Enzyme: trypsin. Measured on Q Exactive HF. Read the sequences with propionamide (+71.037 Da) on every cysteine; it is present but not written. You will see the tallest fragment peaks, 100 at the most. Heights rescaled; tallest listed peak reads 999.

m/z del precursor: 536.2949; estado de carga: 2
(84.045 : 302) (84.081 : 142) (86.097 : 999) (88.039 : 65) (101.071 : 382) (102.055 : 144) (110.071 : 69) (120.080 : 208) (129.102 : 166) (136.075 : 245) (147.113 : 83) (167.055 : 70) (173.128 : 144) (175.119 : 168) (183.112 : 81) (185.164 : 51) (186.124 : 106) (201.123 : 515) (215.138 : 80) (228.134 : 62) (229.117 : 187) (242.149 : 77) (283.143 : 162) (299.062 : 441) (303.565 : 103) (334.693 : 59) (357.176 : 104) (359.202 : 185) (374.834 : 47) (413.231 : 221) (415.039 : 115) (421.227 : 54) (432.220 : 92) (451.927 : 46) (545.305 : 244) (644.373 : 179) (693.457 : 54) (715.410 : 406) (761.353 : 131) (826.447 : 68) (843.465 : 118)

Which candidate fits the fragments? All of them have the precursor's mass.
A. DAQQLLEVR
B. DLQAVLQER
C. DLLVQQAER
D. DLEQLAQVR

DLQAVLQER, candidate B.

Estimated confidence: very high
Explained peaks: {"175.12": "y1", "432.22": "y3", "545.31": "y4", "644.37": "y5", "715.41": "y6", "843.47": "y7", "229.12": "b2", "357.18": "b3", "826.45": "y7-NH3", "413.23": "y7-H2O++", "88.04": "a1", "201.12": "a2", "242.15": "LQ internal", "84.05": "imm E-H2O", "86.10": "imm L/I", "101.07": "imm Q", "102.06": "imm E"}